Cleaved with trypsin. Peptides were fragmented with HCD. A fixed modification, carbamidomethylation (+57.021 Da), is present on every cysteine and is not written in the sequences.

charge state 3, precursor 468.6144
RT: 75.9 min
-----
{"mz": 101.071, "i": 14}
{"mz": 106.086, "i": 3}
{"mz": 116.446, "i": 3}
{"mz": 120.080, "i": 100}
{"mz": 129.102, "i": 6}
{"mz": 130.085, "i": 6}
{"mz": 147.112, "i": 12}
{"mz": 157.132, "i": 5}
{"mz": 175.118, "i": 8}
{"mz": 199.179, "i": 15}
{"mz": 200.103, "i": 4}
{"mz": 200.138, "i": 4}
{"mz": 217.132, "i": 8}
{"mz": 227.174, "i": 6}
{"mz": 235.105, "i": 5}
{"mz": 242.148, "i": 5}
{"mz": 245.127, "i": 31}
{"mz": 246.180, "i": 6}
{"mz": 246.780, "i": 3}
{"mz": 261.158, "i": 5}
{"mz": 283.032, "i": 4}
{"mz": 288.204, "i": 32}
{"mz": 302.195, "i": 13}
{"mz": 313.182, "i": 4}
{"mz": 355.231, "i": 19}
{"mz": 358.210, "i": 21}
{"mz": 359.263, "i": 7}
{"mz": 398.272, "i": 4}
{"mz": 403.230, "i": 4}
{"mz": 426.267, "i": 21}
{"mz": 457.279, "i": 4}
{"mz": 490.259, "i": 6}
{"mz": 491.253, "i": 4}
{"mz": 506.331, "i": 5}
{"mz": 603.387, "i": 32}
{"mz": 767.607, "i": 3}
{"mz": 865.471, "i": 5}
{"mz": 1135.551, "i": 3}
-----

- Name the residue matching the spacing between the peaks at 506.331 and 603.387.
  Here the gap is 97.056, a match for proline (P) with its residue mass of 97.053.

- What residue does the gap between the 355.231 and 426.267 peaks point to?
  Measured gap 71.036 versus residue mass 71.037: a match to alanine (A).

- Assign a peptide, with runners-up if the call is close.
  ILQAIDFPFLVK
How sure: 0.99

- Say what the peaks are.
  {"120.080": "imm F", "603.387": "y5", "245.127": "int(FP)", "426.267": "b4", "358.210": "int(PFL)", "355.231": "b3", "199.179": "a2", "101.071": "imm Q", "302.195": "y5^2+", "147.112": "y1", "217.132": "int(FP-28)", "359.263": "y3", "130.085": "y1-17", "227.174": "b2", "129.102": "y1-18", "246.180": "y2", "506.331": "y4", "865.471": "y7", "261.158": "int(FL)", "242.148": "int(LQ)", "200.103": "int(QA)", "398.272": "a4", "457.279": "int(PFLV)"}

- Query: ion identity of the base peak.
  m/z: 120.080 | Ion: imm F | Description: the immonium ion of phenylalanine

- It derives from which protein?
  cAMP-dependent protein kinase catalytic subunit gamma (PRKACG, P22612), residues 95 to 106.

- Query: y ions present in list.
  y1, y2, y3, y4, y5 and y7.